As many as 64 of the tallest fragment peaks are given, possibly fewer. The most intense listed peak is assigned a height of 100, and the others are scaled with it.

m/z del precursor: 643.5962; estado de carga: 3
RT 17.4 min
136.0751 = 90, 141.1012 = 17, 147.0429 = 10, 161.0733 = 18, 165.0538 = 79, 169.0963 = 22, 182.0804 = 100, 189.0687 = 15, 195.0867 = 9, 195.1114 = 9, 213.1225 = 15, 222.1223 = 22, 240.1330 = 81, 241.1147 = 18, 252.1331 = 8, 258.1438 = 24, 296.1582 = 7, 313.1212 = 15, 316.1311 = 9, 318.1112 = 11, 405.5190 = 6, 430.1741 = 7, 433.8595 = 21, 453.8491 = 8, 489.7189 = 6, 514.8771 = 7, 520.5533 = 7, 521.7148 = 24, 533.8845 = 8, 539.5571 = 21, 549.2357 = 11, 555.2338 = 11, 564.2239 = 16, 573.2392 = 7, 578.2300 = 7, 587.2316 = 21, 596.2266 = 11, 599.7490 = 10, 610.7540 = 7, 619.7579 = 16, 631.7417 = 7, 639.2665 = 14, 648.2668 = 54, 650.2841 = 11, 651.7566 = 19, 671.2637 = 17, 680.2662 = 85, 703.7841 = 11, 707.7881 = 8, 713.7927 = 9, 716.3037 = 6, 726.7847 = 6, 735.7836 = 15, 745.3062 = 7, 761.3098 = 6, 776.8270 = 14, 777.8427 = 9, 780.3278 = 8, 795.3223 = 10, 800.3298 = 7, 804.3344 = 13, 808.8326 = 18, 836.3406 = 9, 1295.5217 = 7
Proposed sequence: KEPAM(+15.99)GGHGHSHGMEGMY - good, 85%; or KEPAMGGHGHSHGM(+15.99)EGMY - speculative, 5%
The peaks do not settle the modification site.
Formula: C79H117N25O26S3
Explained intensity: 36%
Precursor neutral mass: 1927.767 Da
Assignments (best match):
| m/z | ion |
|---|---|
| 182.0804 | y_1+ |
| 136.0751 | imm Y |
| 240.1330 | b_2-H2O+ |
| 258.1438 | b_2+ |
| 169.0963 | b_3-H2O++ |
| 808.8326 | b_16++ |
| 241.1147 | b_2-NH3+ |
| 313.1212 | y_2+ |
| 650.2841 | b_13++ |
| 318.1112 | internal-GME |
| 316.1311 | internal-PAM(+15.99) |
| 780.3278 | b_15++ |
| 430.1741 | internal-PAM(+15.99)GG |
| 800.3298 | b_16-NH3++ |

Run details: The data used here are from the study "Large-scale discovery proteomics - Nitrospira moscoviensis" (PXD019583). Species: Nitrospira moscoviensis. The enzyme used for digestion was trypsin. The measurements were made on Q Exactive.